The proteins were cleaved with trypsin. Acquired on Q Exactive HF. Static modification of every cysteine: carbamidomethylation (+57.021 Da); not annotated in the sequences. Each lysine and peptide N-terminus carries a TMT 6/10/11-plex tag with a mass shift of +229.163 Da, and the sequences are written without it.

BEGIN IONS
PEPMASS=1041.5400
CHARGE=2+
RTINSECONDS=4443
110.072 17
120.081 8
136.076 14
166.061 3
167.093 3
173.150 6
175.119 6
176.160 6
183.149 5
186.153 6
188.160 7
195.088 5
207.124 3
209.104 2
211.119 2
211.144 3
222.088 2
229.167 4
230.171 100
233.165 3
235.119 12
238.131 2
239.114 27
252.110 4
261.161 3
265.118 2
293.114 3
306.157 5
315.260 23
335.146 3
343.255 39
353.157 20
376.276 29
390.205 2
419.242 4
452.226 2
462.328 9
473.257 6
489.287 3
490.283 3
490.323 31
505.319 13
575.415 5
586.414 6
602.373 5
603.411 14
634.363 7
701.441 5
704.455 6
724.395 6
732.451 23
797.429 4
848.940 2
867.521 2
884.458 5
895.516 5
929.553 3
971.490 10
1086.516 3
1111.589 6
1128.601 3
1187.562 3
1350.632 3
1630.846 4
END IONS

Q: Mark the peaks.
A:
  376.276 y1 +K
  505.319 y2 +E
  634.363 y3 +E
  797.429 y4 +Y
  884.458 y5 +S
  971.490 y6 +S
  1086.516 y7 +D
  1187.562 y8 +T
  1350.632 y9 +Y
  343.255 b1 +L
  490.323 b2 +F
  603.411 b3 +L
  732.451 b4 +E
  895.516 b5 +Y
  1111.589 b7 +TD
  315.260 a1
  462.328 a2
  575.415 a3
  704.455 a4
  867.521 a5
  233.165 FL-28 internal
  261.161 FL internal
  265.118 YT internal
  293.114 EY internal
  390.205 FLE internal
  120.081 Imm-F
  136.076 Imm-Y
  230.171 tag ion

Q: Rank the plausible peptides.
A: LFLEYTDSSYEEK, very high, 99%

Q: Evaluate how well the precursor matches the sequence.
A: Error +2.1 ppm vs. calculated m/z 1041.5378.

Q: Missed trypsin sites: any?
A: The peptide contains none.

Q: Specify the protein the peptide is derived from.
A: Glutathione S-transferase Mu 7 (Gstm7, Q80W21), residues 19 to 31.

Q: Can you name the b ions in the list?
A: b1, b2, b3, b4, b5 and b7.